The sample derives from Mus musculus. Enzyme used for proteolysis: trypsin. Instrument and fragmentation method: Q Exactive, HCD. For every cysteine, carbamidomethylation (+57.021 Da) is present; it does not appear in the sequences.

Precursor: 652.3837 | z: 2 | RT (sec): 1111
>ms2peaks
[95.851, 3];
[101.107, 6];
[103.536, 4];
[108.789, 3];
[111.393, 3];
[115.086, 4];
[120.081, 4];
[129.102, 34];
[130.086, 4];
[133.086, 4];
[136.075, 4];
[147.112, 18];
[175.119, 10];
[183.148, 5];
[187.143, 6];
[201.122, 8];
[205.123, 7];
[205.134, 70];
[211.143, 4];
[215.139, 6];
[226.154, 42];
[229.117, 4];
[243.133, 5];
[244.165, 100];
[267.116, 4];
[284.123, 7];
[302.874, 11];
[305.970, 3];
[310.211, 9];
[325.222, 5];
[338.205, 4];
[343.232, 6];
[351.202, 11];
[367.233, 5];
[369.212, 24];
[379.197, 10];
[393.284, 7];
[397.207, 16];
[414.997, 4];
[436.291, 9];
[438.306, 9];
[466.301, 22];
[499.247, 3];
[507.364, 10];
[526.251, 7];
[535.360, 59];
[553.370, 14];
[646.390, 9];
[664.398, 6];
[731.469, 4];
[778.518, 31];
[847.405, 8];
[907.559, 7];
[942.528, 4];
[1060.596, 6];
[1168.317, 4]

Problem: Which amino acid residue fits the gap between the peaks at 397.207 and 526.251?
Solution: The gap equals 129.044 and corresponds to glutamate (E), which has a residue mass of 129.043.

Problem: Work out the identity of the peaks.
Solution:
* 244.165 = y2
* 535.360 = int PKPIV
* 226.154 = y2-H2O
* 129.102 = y1-H2O
* 778.518 = y7
* 369.212 = a4
* 147.112 = y1
* 397.207 = b4
* 553.370 = y5
* 379.197 = b4-H2O
* 436.291 = int PKPI
* 310.211 = int PIV
* 438.306 = y4-H2O
* 284.123 = b3
* 907.559 = y8
* 526.251 = b5
* 1060.596 = b10
* 101.107 = Imm-K
* 343.232 = y3
* 325.222 = y3-H2O
* 130.086 = y1-NH3

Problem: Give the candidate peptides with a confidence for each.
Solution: [Gln->pyro-Glu]-QATLEPKPIVPK, almost certain, 99%

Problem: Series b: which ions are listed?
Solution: b3, b4, b5 and b10.